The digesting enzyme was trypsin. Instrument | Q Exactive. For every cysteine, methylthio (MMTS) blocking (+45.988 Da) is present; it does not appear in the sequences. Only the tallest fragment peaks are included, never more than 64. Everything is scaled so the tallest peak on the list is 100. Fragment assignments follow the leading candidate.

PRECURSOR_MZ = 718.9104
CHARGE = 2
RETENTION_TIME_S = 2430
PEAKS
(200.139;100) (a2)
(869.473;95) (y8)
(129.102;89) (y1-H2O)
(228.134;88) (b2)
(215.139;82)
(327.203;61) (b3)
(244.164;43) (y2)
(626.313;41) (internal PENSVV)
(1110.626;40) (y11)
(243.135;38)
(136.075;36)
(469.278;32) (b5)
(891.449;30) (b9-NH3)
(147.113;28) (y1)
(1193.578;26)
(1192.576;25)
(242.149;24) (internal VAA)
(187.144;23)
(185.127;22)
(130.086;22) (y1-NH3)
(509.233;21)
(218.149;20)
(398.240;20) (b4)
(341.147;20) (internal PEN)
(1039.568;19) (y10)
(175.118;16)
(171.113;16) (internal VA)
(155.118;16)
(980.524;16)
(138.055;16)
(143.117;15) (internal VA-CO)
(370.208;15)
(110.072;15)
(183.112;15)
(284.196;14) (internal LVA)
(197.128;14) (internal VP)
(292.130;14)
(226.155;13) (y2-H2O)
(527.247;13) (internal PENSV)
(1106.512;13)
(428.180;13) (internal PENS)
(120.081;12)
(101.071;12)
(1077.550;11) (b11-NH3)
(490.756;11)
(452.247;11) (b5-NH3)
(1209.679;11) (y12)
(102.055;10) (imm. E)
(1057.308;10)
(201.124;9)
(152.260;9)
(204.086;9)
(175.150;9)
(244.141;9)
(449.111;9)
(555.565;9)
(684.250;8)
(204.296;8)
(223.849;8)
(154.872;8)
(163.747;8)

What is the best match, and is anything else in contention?
NLVAAVPENSVVPK (prob. 99%)

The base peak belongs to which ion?
The annotation at m/z 200.139 is a2, which stands for the first 2 residues (NL), charge 1+, minus CO.

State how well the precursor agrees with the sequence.
A theoretical m/z of 718.9090 puts the error at +1.9 ppm.

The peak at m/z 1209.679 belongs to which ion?
The ion at m/z 1209.679 is y12, corresponding to the last 12 residues (VAAVPENSVVPK), charge 1+.